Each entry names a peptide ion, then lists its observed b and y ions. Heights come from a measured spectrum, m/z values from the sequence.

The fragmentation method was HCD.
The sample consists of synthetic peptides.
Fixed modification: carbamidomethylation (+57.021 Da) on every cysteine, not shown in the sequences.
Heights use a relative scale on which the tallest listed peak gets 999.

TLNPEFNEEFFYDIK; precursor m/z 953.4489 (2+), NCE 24
<147.113, 51> "y1"
<215.139, 217> "b2"
<260.197, 71> "y2"
<329.182, 147> "b3"
<375.224, 46> "y3"
<538.287, 44> "y4"
<685.356, 58> "y5"
<789.362, 999> "y12^2"
<832.424, 71> "y6"
<846.383, 672> "y13^2"
<961.467, 89> "y7"
<1090.509, 56> "y8"
<1204.552, 248> "y9"
<1351.620, 187> "y10"
<1480.663, 67> "y11"
<1577.716, 749> "y12"
<1691.759, 162> "y13"

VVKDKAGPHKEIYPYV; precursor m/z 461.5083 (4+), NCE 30
<118.086, 999> "y1"
<199.144, 353> "b2"
<281.150, 195> "y2"
<311.515, 14> "b9^3"
<378.202, 67> "y3"
<397.228, 24> "b11^3"
<434.922, 55> "b12^3"
<442.266, 105> "b4"
<456.247, 55> "y7^2"
<466.769, 36> "b9^2"
<489.277, 444> "b13^3"
<521.628, 736> "b14^3"
<530.817, 27> "b10^2"
<575.982, 117> "b15^3"
<595.338, 100> "b11^2"
<651.880, 189> "b12^2"
<654.350, 61> "y5"
<698.420, 26> "b7"
<733.412, 401> "b13^2"
<781.938, 36> "b14^2"
<932.531, 24> "b9"

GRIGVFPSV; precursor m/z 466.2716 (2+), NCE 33
<118.086, 111> "y1"
<205.118, 92> "y2"
<214.130, 23> "b2"
<302.171, 337> "y3"
<315.690, 21> "b6^2"
<327.214, 9> "b3"
<364.216, 28> "b7^2"
<384.235, 30> "b4"
<449.239, 24> "y4"
<483.304, 295> "b5"
<630.372, 999> "b6"
<814.457, 103> "b8"

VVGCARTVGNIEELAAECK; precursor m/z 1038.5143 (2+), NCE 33
<147.113, 95> "y1"
<199.144, 75> "b2"
<256.166, 22> "b3"
<307.143, 999> "y2"
<436.186, 277> "y3"
<507.223, 522> "y4"
<507.761, 21> "b10^2"
<564.303, 51> "b11^2"
<578.260, 424> "y5"
<628.824, 110> "b12^2"
<643.334, 58> "b6"
<691.344, 211> "y6"
<693.346, 360> "b13^2"
<744.382, 22> "b7"
<749.888, 77> "b14^2"
<785.406, 69> "b15^2"
<820.387, 133> "y7"
<843.451, 104> "b8"
<900.472, 56> "b9"
<939.446, 129> "y17^2"
<949.430, 108> "y8"
<988.980, 42> "y18^2"
<1014.515, 134> "b10"
<1127.599, 129> "b11"
<1233.578, 64> "y11"
<1256.642, 177> "b12"
<1332.646, 18> "y12"
<1385.684, 236> "b13"
<1498.768, 147> "b14"
<1569.805, 131> "b15"
<1640.842, 115> "b16"
<1769.885, 98> "b17"

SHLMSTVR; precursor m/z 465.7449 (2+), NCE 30
<175.119, 188> "y1"
<225.098, 959> "b2"
<274.187, 9> "y2"
<338.182, 263> "b3"
<375.235, 30> "y3"
<422.229, 231> "y7^2"
<462.267, 136> "y4"
<469.223, 11> "b4"
<593.308, 573> "y5"
<706.392, 999> "y6"

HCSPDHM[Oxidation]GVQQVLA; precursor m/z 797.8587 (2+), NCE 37
<203.139, 147> "y2"
<298.097, 999> "b2"
<385.129, 365> "b3"
<469.666, 528> "b8^2"
<519.200, 592> "b9^2"
<583.229, 634> "b10^2"
<597.209, 352> "b5"
<647.259, 283> "b11^2"
<734.267, 438> "b6"
<861.450, 279> "y8"
<1037.393, 339> "b9"

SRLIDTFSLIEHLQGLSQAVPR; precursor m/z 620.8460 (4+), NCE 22
<175.119, 38> "y1"
<186.124, 17> "y3^2"
<221.642, 23> "y4^2"
<272.172, 353> "y2"
<285.672, 147> "y5^2"
<329.188, 503> "y6^2"
<343.695, 49> "b6^2"
<371.240, 526> "y3"
<385.730, 27> "y7^2"
<414.240, 44> "y8^2"
<417.229, 103> "b7^2"
<442.277, 870> "y4"
<460.745, 123> "b8^2"
<470.309, 21> "b4"
<478.270, 27> "y9^2"
<509.284, 21> "b13^3"
<517.287, 49> "b9^2"
<520.967, 37> "y14^3"
<549.977, 70> "y15^3"
<551.970, 60> "b14^3"
<570.336, 459> "y5"
<570.977, 222> "b15^3"
<573.830, 85> "b10^2"
<585.336, 72> "b5"
<599.000, 70> "y16^3"
<603.341, 89> "y11^2"
<608.672, 133> "b16^3"
<632.683, 42> "y17^3"
<637.683, 319> "b17^3"
<638.351, 156> "b11^2"
<657.368, 570> "y6"
<667.862, 207> "y12^2"
<680.369, 51> "b18^3"
<686.383, 303> "b6"
<704.048, 236> "b19^3"
<706.880, 55> "b12^2"
<724.404, 522> "y13^2"
<763.422, 120> "b13^2"
<770.452, 19> "y7"
<780.946, 286> "y14^2"
<824.462, 699> "y15^2"
<827.452, 422> "b14^2"
<833.452, 176> "b7"
<855.962, 999> "b15^2"
<897.997, 48> "y16^2"
<912.504, 720> "b16^2"
<920.484, 106> "b8"
<948.521, 22> "y17^2"
<955.532, 20> "y9"
<956.020, 192> "b17^2"
<1020.050, 69> "b18^2"
<1033.568, 61> "b9"
<1055.568, 85> "b19^2"

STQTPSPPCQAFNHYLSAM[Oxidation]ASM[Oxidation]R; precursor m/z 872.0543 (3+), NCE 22
<189.087, 10> "b2"
<317.146, 52> "b3"
<418.193, 367> "b4"
<602.278, 42> "b6"
<699.331, 7> "b7"
<765.845, 7> "y13^2"
<777.344, 6> "b14^2"
<785.328, 10> "y7"
<898.412, 8> "y8"
<915.417, 8> "b16^2"
<958.416, 10> "y16^2"
<958.933, 17> "b17^2"
<1006.942, 203> "y17^2"
<1050.458, 42> "y18^2"
<1098.985, 999> "y19^2"
<1149.509, 168> "y20^2"

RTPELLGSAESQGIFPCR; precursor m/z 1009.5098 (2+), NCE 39
<175.119, 999> "y1"
<432.202, 283> "y3"
<579.271, 189> "y4"
<964.467, 370> "y8"
<1308.600, 344> "y12"
<1326.665, 277> "b13"
<1421.684, 219> "y13"
<1439.749, 183> "b14"
<1534.768, 181> "y14"
<1861.911, 142> "y17"

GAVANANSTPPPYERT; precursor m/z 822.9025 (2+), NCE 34
<228.134, 210> "b3"
<276.167, 90> "y2"
<299.171, 50> "b4"
<405.209, 33> "y3"
<413.214, 24> "b5"
<484.251, 52> "b6"
<568.273, 28> "y4"
<598.294, 8> "b7"
<665.325, 124> "y5"
<685.326, 6> "b8"
<762.378, 194> "y6"
<763.373, 42> "b15^2"
<786.374, 7> "b9"
<859.431, 999> "y7"
<960.479, 133> "y8"
<1047.510, 152> "y9"
<1161.553, 192> "y10"
<1232.591, 102> "y11"
<1346.634, 82> "y12"
<1417.671, 35> "y13"

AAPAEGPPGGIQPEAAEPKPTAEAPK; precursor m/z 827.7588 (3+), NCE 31
<143.081, 49> "b2"
<147.113, 60> "y1"
<240.134, 243> "b3"
<244.166, 473> "y2"
<311.171, 121> "b4"
<315.203, 168> "y3"
<440.214, 127> "b5"
<469.769, 97> "y9^2"
<497.235, 160> "b6"
<515.282, 28> "y5"
<534.290, 19> "y10^2"
<569.809, 32> "y11^2"
<594.288, 22> "b7"
<605.327, 65> "y12^2"
<616.330, 25> "y6"
<691.341, 20> "b8"
<713.383, 342> "y7"
<718.375, 304> "y14^2"
<782.404, 74> "y15^2"
<838.946, 31> "y16^2"
<841.478, 22> "y8"
<867.457, 92> "y17^2"
<895.968, 108> "y18^2"
<918.468, 48> "b11"
<938.531, 470> "y9"
<944.494, 457> "y19^2"
<993.021, 999> "y20^2"
<1021.531, 567> "y21^2"
<1046.526, 23> "b12"
<1067.573, 76> "y10"
<1086.053, 90> "y22^2"
<1121.571, 79> "y23^2"
<1138.610, 79> "y11"
<1170.098, 32> "y24^2"
<1209.647, 73> "y12"
<1272.622, 56> "b14"
<1435.743, 331> "y14"
<1563.801, 28> "y15"
<1887.981, 30> "y19"